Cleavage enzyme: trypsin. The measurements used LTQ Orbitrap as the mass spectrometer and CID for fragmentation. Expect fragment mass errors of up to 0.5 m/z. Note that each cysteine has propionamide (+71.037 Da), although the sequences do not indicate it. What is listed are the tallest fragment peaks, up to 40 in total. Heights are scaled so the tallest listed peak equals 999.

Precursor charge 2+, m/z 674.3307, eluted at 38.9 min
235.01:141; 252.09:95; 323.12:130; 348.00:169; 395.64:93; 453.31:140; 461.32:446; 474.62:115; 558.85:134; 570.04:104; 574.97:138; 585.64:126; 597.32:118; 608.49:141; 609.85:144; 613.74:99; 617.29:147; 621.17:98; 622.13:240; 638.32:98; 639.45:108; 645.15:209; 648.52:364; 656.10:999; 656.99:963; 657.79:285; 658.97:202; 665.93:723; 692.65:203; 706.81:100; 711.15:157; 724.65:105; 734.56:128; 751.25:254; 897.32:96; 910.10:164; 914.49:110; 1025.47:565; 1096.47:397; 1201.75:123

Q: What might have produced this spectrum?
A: NHADSLIYGTEK 0.99

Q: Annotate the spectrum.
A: 235.01 is b2-NH3+ | 252.09 is b2+ | 323.12 is b3+ | 597.32 is y5+ | 617.29 is y11++ | 621.17 is b6-NH3+ | 638.32 is b6+ | 751.25 is b7+ | 897.32 is b8-NH3+ | 914.49 is b8+ | 1025.47 is y9+ | 1096.47 is y10+

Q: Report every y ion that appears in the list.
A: y5, y9, y10 and y11.